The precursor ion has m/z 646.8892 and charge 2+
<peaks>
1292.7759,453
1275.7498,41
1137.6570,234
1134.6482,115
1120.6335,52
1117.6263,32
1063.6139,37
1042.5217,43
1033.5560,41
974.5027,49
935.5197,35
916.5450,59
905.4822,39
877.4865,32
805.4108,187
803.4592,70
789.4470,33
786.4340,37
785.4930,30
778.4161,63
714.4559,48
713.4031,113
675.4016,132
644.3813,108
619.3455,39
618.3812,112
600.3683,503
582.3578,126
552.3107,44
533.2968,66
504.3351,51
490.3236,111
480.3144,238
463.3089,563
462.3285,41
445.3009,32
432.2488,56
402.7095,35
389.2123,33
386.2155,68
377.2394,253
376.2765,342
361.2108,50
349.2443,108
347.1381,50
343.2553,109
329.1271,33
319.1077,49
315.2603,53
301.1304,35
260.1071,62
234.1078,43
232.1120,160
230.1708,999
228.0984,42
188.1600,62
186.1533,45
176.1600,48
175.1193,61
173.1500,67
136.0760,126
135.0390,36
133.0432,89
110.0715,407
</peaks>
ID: (tmt)-FIQGNQK(tmt)
Confidence in the match: almost certain, 99%
Elemental formula: C53[13C]8H99N13[15N]2O15
Monoisotopic mass: 1291.7654 Da
Bonds covered: 6 of 6
Protein: Unconventional myosin-Ib (MYO1B, O43795)
Species: Homo sapiens
Peak assignments:
<peaks>
1292.7759,453 [p+]
1275.7498,41 [n/a]
1137.6570,234 [n/a]
1134.6482,115 [n/a]
1120.6335,52 [n/a]
1117.6263,32 [n/a]
1063.6139,37 [n/a]
1042.5217,43 [n/a]
1033.5560,41 [n/a]
974.5027,49 [n/a]
935.5197,35 [n/a]
916.5450,59 [y_6+]
905.4822,39 [n/a]
877.4865,32 [n/a]
805.4108,187 [n/a]
803.4592,70 [y_5+]
789.4470,33 [b_5+]
786.4340,37 [y_5-NH3+]
785.4930,30 [n/a]
778.4161,63 [n/a]
714.4559,48 [n/a]
713.4031,113 [n/a]
675.4016,132 [b_4+]
644.3813,108 [n/a]
619.3455,39 [n/a]
618.3812,112 [b_3+]
600.3683,503 [b_3-H2O+]
582.3578,126 [n/a]
552.3107,44 [n/a]
533.2968,66 [n/a]
504.3351,51 [y_2+]
490.3236,111 [b_2+]
480.3144,238 [n/a]
463.3089,563 [n/a]
462.3285,41 [a_2+]
445.3009,32 [n/a]
432.2488,56 [n/a]
402.7095,35 [n/a]
389.2123,33 [n/a]
386.2155,68 [n/a]
377.2394,253 [b_1+]
376.2765,342 [y_1+]
361.2108,50 [n/a]
349.2443,108 [a_1+]
347.1381,50 [n/a]
343.2553,109 [n/a]
329.1271,33 [n/a]
319.1077,49 [n/a]
315.2603,53 [n/a]
301.1304,35 [n/a]
260.1071,62 [n/a]
234.1078,43 [n/a]
232.1120,160 [n/a]
230.1708,999 [cleaved tag]
228.0984,42 [n/a]
188.1600,62 [n/a]
186.1533,45 [n/a]
176.1600,48 [n/a]
175.1193,61 [n/a]
173.1500,67 [n/a]
136.0760,126 [n/a]
135.0390,36 [n/a]
133.0432,89 [n/a]
110.0715,407 [n/a]
</peaks>

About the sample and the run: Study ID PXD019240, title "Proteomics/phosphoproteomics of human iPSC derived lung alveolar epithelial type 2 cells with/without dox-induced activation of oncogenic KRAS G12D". This sample is of Homo sapiens origin. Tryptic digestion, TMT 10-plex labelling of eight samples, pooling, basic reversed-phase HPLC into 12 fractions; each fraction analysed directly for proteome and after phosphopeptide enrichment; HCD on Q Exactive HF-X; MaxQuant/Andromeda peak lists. Recorded for this sample: strain: iPSC line with NKX2-1 GFP and SFTPC tdTomato reporters; material: iPSC-derived alveolar epithelial type 2 cells; genotype: doxycycline-inducible KRAS G12D in AAVS1; extract: whole proteome; tmt mix: doxycycline vs vehicle. The peptides come from proteins digested with trypsin. Spectra from Q Exactive HF-X. Fragments with a clear isotope pattern were recalculated as singly charged ions.